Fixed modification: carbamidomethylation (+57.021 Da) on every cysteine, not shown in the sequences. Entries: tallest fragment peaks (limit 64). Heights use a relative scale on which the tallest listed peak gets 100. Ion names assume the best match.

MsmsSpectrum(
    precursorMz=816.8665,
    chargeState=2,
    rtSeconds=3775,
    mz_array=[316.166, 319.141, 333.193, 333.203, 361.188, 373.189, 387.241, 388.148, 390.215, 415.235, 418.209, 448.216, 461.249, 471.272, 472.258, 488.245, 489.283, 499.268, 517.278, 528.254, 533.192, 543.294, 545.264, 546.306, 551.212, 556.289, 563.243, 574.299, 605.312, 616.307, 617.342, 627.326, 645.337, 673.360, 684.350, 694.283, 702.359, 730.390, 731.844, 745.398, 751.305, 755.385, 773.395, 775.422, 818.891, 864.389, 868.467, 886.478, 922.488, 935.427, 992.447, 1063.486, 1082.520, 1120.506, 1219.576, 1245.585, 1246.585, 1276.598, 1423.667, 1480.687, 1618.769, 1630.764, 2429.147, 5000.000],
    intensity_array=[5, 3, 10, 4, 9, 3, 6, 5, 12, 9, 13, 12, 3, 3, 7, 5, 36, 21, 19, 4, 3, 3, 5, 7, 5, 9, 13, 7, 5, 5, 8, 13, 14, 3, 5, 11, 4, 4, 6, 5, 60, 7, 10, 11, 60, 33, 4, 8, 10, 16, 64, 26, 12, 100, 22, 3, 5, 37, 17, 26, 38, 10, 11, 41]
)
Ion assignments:
m/z 605.312: y5
m/z 775.422: y7
m/z 922.488: y8
m/z 1082.520: y9
m/z 1245.585: y10
m/z 388.148: b4
m/z 551.212: b5
m/z 1246.585: y10 isotope
Putative IDs: {"DSGQYCFGIDETLK": "90%"}
Modified residues: only the fixed ones
Monoisotopic mass: 1631.7137 Da

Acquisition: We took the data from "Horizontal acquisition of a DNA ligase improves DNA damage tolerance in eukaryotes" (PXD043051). This sample is of Adineta vaga origin. Experimental condition: material: whole animal soluble protein extract. The enzyme used for digestion was trypsin. Measured on timsTOF Pro.